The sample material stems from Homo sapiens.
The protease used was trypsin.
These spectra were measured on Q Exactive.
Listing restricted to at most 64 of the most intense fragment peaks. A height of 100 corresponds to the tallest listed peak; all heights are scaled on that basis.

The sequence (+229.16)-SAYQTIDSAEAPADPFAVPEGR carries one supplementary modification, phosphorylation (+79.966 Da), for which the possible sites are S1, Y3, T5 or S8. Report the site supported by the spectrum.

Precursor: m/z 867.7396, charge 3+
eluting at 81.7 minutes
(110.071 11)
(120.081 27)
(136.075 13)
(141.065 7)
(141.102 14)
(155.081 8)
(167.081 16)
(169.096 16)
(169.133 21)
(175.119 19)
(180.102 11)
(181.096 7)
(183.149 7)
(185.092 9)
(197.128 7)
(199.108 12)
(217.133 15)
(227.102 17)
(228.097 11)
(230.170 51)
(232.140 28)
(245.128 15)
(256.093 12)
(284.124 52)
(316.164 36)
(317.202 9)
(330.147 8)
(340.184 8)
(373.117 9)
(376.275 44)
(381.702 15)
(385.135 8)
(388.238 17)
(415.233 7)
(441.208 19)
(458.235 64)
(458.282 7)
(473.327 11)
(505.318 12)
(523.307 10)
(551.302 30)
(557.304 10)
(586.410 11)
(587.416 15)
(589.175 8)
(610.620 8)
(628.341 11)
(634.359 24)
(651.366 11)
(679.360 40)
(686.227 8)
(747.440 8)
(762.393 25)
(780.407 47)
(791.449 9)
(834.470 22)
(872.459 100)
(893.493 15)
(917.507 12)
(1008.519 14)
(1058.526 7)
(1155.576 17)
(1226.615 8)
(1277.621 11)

S8 bears the modification, and the peptide is (+229.16)-SAYQTIDS(+79.97)AEAPADPFAVPEGR. The signal assigned to b5 at 780.407, b6 at 893.493 and b7 at 1008.519 is compatible with S8 and not with T5. Putting the modification on S8 matches b3 at 551.302, b4 at 679.360 and b5 at 780.407; putting it on Y3 does not. Compatible with b3 at 551.302, b4 at 679.360 and b5 at 780.407: S8. Not compatible: S1.

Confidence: 0.99
Peak assignments: {"175.12": "y1", "232.14": "y2", "181.10": "y3^2", "458.24": "y4", "557.30": "y5", "628.34": "y6", "872.46": "y8", "1058.53": "y10", "1155.58": "y11", "1226.62": "y12", "317.20": "b1", "388.24": "b2", "551.30": "b3", "679.36": "b4", "780.41": "b5", "893.49": "b6", "1008.52": "b7", "441.21": "y4-NH3", "762.39": "b5-H2O", "1277.62": "b10-H3PO4", "523.31": "a3", "651.37": "a4", "141.10": "AP-CO internal", "169.10": "AP internal", "169.13": "VP-CO internal", "197.13": "VP internal", "199.11": "PE-CO internal", "217.13": "PF-CO internal", "227.10": "PE internal", "245.13": "PF internal", "284.12": "PAD internal", "316.16": "PFA internal", "415.23": "PFAV internal", "120.08": "F immonium", "136.08": "Y immonium", "230.17": "whole tag"}